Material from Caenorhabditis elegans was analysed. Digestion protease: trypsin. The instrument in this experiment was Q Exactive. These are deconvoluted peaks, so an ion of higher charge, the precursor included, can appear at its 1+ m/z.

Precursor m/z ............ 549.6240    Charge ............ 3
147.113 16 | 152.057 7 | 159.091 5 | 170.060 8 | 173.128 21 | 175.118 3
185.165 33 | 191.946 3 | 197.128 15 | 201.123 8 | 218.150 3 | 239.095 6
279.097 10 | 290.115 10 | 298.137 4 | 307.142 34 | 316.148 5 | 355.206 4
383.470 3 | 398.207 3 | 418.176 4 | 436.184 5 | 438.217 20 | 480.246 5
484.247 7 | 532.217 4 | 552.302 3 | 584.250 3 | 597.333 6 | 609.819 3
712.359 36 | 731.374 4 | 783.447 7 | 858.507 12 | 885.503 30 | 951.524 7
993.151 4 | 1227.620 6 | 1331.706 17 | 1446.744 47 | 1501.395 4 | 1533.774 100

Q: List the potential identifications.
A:
* LSDIIRPTPAFEC[Carbamidomethyl]K (prob. 99%)

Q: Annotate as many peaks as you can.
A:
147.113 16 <y1> | 152.057 7 <unassigned> | 159.091 5 <unassigned> | 170.060 8 <unassigned> | 173.128 21 <a2> | 175.118 3 <unassigned>
185.165 33 <unassigned> | 191.946 3 <unassigned> | 197.128 15 <unassigned> | 201.123 8 <b2> | 218.150 3 <unassigned> | 239.095 6 <unassigned>
279.097 10 <unassigned> | 290.115 10 <y2-NH3> | 298.137 4 <b3-H2O> | 307.142 34 <y2> | 316.148 5 <b3> | 355.206 4 <internal RPT>
383.470 3 <unassigned> | 398.207 3 <unassigned> | 418.176 4 <y3-H2O> | 436.184 5 <y3> | 438.217 20 <unassigned> | 480.246 5 <unassigned>
484.247 7 <unassigned> | 532.217 4 <unassigned> | 552.302 3 <unassigned> | 584.250 3 <unassigned> | 597.333 6 <b11-H2O(2+)> | 609.819 3 <y10(2+)>
712.359 36 <unassigned> | 731.374 4 <unassigned> | 783.447 7 <unassigned> | 858.507 12 <unassigned> | 885.503 30 <unassigned> | 951.524 7 <unassigned>
993.151 4 <unassigned> | 1227.620 6 <unassigned> | 1331.706 17 <y11> | 1446.744 47 <y12> | 1501.395 4 <unassigned> | 1533.774 100 <y13>

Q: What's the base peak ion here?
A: m/z: 1533.774 | Ion: y13 | Description: the last 13 residues (SDIIRPTPAFECK), charge 1+

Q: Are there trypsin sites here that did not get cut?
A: No, none.